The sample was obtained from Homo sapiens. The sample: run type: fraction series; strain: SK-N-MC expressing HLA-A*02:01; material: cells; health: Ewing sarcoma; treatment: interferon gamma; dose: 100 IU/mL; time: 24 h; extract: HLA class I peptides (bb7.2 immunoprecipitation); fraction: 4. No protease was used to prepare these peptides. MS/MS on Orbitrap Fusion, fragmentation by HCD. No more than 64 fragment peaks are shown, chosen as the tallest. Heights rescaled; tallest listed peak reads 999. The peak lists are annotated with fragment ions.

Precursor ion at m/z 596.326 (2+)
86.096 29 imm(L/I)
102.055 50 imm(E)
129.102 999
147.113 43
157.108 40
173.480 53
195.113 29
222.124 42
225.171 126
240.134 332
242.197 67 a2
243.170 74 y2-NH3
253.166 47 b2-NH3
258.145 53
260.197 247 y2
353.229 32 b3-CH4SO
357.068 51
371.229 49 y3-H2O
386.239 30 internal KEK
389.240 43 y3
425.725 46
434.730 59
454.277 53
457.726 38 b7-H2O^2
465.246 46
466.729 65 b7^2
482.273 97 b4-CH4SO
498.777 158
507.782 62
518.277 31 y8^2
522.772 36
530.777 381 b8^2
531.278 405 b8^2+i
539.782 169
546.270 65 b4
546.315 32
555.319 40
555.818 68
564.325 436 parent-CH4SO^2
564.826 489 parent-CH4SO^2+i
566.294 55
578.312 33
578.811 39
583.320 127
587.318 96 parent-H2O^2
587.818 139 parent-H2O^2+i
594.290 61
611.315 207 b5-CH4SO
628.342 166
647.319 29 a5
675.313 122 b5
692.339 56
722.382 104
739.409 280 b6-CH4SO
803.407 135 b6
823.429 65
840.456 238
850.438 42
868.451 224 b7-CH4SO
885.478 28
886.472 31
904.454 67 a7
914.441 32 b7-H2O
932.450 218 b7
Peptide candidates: {"RLM[Oxidation]EEKEKL": 0.99}
Monoisotopic mass: 1190.6329 Da
Explained intensity: 54%
From protein: Dehydrodolichyl diphosphate synthase complex subunit DHDDS (DHDDS, Q86SQ9)
Protein positions: 103-111
Protein's organism: Homo sapiens
Precursor neutral mass: 1190.637 Da